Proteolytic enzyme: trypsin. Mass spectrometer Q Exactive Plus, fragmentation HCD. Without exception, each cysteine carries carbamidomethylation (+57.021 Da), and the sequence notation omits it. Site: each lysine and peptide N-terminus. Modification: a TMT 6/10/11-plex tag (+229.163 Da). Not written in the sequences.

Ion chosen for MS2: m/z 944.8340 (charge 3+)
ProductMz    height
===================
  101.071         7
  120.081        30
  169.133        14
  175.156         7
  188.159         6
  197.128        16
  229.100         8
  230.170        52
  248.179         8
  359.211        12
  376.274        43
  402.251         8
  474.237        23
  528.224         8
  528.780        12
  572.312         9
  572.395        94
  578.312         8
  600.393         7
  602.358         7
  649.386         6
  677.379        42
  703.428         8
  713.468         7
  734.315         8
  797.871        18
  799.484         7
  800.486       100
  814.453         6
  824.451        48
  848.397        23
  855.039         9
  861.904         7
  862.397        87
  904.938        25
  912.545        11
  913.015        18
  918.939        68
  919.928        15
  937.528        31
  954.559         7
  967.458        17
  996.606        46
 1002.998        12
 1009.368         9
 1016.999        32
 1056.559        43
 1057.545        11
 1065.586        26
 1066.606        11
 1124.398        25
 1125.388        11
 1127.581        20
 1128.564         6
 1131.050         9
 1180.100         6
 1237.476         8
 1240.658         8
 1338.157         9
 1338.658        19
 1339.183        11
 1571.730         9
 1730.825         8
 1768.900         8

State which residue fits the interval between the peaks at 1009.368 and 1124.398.
Gap 115.030: aspartate (D), residue mass 115.027.

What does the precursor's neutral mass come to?
In daltons, 2831.480, from (m/z − 1.00728) × 3.

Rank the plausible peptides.
* EDMECDDLKELPVPMPVK (0.99)

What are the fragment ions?
800.486 (y5), 572.395 (y3), 862.397 (b10^2+), 918.939 (b11^2+), 230.170 (cleaved tag), 996.606 (y7), 376.274 (y1), 1016.999 (b13^2+), 1124.398 (b7), 474.237 (b2), 797.871 (b9^2+), 967.458 (b12^2+), 197.128 (int(PV)), 169.133 (int(PV-28)), 359.211 (b1), 912.545 (y12^2+), 1131.050 (b15^2+), 1009.368 (b6), 855.039 (y11^2+), 1237.476 (b8), 734.315 (b4), 703.428 (y4), 229.100 (int(PM)), 713.468 (int(LKEL)), 1180.100 (y16^2+)

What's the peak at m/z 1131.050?
Peak m/z 1131.050 -> b15^2+: the first 15 residues (EDMECDDLKELPVPM), charge 2+.

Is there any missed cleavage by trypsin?
1, namely after K9.

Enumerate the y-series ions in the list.
y1, y3, y4, y5, y7, y11, y12 and y16.